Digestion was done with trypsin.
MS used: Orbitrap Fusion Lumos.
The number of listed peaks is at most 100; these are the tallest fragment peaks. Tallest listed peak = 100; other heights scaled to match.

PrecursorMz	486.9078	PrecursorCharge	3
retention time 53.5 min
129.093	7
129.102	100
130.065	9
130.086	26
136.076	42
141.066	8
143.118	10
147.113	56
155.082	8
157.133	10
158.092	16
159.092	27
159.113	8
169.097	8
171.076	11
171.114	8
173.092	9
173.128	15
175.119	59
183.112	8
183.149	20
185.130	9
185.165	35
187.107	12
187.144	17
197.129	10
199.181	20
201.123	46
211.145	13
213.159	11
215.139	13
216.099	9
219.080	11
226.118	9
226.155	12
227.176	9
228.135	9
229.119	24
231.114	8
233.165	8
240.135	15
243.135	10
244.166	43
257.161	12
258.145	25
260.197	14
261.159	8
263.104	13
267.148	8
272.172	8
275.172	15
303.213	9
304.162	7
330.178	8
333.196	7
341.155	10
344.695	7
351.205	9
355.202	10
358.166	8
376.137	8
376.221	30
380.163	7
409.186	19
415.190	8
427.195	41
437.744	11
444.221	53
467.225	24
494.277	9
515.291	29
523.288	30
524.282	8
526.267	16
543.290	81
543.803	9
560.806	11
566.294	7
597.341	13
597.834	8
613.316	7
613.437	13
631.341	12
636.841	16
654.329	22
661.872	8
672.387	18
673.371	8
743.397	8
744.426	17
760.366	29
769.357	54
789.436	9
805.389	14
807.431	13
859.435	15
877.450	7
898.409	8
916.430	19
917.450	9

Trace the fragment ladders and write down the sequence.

The precursor m/z of 486.9078 at charge 3+ translates to a neutral mass of 1457.702 Da.

The y series goes from the C-terminus, and its starting value is water plus a proton (19.018):
y1 147.113: +128.095 = K
y2 275.172: +128.059 = Q
y3 376.221: +101.049 = T
y4 523.288: +147.067 = F
y5 654.329: +131.041 = M
y6 769.357: +115.028 = D
y7 916.430: +147.073 = F
Last y ion to MH+: 542.28 = a gap (residues unknown)

The b series goes from the N-terminus, and its starting value is a proton (1.007):
b(n) 330.178: +329.171 = a gap (residues unknown)
b(n) 444.221: +114.043 = N
b(n) 543.290: +99.069 = V
b(n) 805.389: +262.099 = a mass that would fit D + F, or M + M

Sequence with mass gaps: [329.171]NVFDMFTQK.

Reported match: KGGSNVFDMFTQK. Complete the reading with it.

KGGS weighs 329.170, for the gap of 329.171.
Total: 1457.697 Da calculated, 1457.702 Da from the precursor.

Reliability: 0.99
Assignments: y(1) at 147.113, y(2) at 275.172, y(3) at 376.221, y(4) at 523.288, y(5) at 654.329, y(6) at 769.357, y(7) at 916.430, b(4) at 330.178, b(5) at 444.221, b(6) at 543.290, b(8) at 805.389, y(1)-H2O at 129.102, y(1)-NH3 at 130.086, y(2)-H2O at 257.161, y(2)-NH3 at 258.145, y(7)-H2O at 898.409, b(2)-NH3 at 169.097, b(3)-NH3 at 226.118, b(5)-NH3 at 427.195, b(6)-NH3 at 526.267, a(6) at 515.291, int MFT at 380.163